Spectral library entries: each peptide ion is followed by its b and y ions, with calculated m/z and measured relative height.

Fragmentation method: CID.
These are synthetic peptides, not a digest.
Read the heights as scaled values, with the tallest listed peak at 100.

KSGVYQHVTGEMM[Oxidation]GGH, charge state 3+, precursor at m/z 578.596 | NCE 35
<peaks>
[270.120,3] y(3)
[372.224,3] b(4)
[400.706,45] b(7)++
[417.155,4] y(4)
[418.157,3] y(8)++
[450.240,49] b(8)++
[467.691,5] y(9)++
[500.764,13] b(9)++
[529.275,4] b(10)++
[535.287,4] b(5)
[536.221,6] y(10)++
[548.196,9] y(5)
[593.796,6] b(11)++
[600.250,1] y(11)++
[659.316,4] b(12)++
[663.346,10] b(6)
[677.238,2] y(6)
[681.782,9] y(12)++
[731.316,2] y(13)++
[732.834,2] b(13)++
[734.260,25] y(7)
[759.827,21] y(14)++
[761.345,8] b(14)++
[789.856,11] b(15)++
[800.405,25] b(7)
[803.343,100] y(15)++
[835.307,73] y(8)
[899.473,2] b(8)
[934.376,9] y(9)
[1071.435,3] y(10)
</peaks>

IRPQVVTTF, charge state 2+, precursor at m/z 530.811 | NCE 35
<peaks>
[166.086,23] y(1)
[248.156,18] b(4)++
[267.134,64] y(2)
[270.192,32] b(2)
[368.182,43] y(3)
[397.748,14] b(7)++
[448.272,61] b(8)++
[467.250,32] y(4)
[474.269,18] y(8)++
[495.304,9] b(4)
[566.318,9] y(5)
[594.372,50] b(5)
[693.441,100] b(6)
[694.377,36] y(6)
[791.430,52] y(7)
[794.488,82] b(7)
[895.536,34] b(8)
</peaks>

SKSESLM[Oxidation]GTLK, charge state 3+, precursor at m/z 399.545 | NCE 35
<peaks>
[130.602,6] y(2)++
[147.113,9] y(1)
[181.126,3] y(3)++
[209.637,1] y(4)++
[216.134,19] b(2)
[260.197,10] y(2)
[283.154,27] y(5)++
[303.166,49] b(3)
[316.666,39] b(6)++
[339.696,17] y(6)++
[361.245,8] y(3)
[383.212,29] y(7)++
[390.184,99] b(7)++
[418.266,83] y(4)
[432.209,19] b(4)
[447.734,5] y(8)++
[469.218,8] b(9)++
[491.250,55] y(9)++
[519.241,25] b(5)
[525.760,13] b(10)++
[555.297,6] y(10)++
[565.301,100] y(5)
[632.325,13] b(6)
[678.385,3] y(6)
[765.417,3] y(7)
</peaks>

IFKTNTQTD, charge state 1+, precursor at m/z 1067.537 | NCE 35
<peaks>
[389.255,6] b(3)
[464.199,2] y(4)
[490.302,20] b(4)
[578.242,2] y(5)
[604.345,23] b(5)
[679.289,22] y(6)
[705.393,50] b(6)
[807.384,85] y(7)
[833.452,100] b(7)
[934.499,96] b(8)
[954.453,16] y(8)
</peaks>

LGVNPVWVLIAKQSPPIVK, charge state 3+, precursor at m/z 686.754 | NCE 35
<peaks>
[270.181,3] b(3)
[384.224,7] b(4)
[384.734,2] y(7)++
[484.300,2] y(9)++
[540.842,2] y(10)++
[553.371,3] y(5)
[580.345,1] b(6)
[597.384,10] y(11)++
[640.403,3] y(6)
[646.919,4] y(12)++
[739.958,8] y(13)++
[768.461,3] y(7)
[789.492,6] y(14)++
[838.019,100] y(15)++
[895.040,77] y(16)++
[896.556,2] y(8)
[907.040,3] b(17)++
[944.575,14] y(17)++
[973.085,27] y(18)++
[978.577,1] b(9)
</peaks>

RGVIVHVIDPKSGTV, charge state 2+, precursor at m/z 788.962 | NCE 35
<peaks>
[313.198,1] b(3)
[408.727,1] y(8)++
[426.282,2] b(4)
[491.282,1] y(5)
[495.298,4] b(9)++
[525.351,3] b(5)
[543.825,1] b(10)++
[588.335,70] y(6)
[607.872,6] b(11)++
[651.388,4] b(12)++
[662.410,3] b(6)
[679.899,2] b(13)++
[703.362,2] y(7)
[730.423,7] b(14)++
[761.478,5] b(7)
[816.446,1] y(8)
[874.562,8] b(8)
[915.515,1] y(9)
[989.589,100] b(9)
[1052.573,2] y(10)
</peaks>

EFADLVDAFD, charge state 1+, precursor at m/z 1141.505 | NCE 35
<peaks>
[463.182,1] b(4)
[566.246,4] y(5)
[576.266,5] b(5)
[675.335,17] b(6)
[679.330,2] y(6)
[790.362,11] b(7)
[794.357,7] y(7)
[861.399,49] b(8)
[865.394,2] y(8)
[1008.467,100] b(9)
</peaks>

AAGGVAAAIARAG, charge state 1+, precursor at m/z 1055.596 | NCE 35
<peaks>
[356.193,6] b(5)
[374.215,1] y(4)
[427.230,12] b(6)
[487.299,5] y(5)
[498.267,18] b(7)
[558.336,7] y(6)
[569.304,29] b(8)
[629.373,7] y(7)
[682.388,17] b(9)
[700.410,8] y(8)
[753.425,9] b(10)
[799.478,9] y(9)
[856.500,12] y(10)
[909.526,100] b(11)
[913.521,16] y(11)
[980.564,28] b(12)
[984.559,8] y(12)
</peaks>

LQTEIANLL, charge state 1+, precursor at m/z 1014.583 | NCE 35
<peaks>
[472.240,4] b(4)
[543.350,7] y(5)
[585.324,8] b(5)
[656.361,8] b(6)
[672.393,2] y(6)
[770.404,15] b(7)
[773.440,6] y(7)
[883.488,100] b(8)
</peaks>

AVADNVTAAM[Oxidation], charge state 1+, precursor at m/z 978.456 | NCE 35
<peaks>
[308.127,2] y(3)
[409.175,15] y(4)
[471.220,3] b(5)
[508.244,9] y(5)
[570.288,20] b(6)
[622.286,8] y(6)
[671.336,28] b(7)
[737.313,8] y(7)
[742.373,75] b(8)
[808.351,15] y(8)
[813.410,100] b(9)
[907.419,2] y(9)
</peaks>

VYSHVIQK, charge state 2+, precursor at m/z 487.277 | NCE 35
<peaks>
[147.113,27] y(1)
[244.119,15] b(4)++
[263.139,21] b(2)
[275.171,27] y(2)
[312.695,9] y(5)++
[350.171,21] b(3)
[356.211,55] y(6)++
[388.255,55] y(3)
[414.224,52] b(7)++
[437.743,61] y(7)++
[586.298,12] b(5)
[624.383,21] y(5)
[699.382,64] b(6)
[711.415,100] y(6)
[827.441,48] b(7)
[874.478,3] y(7)
</peaks>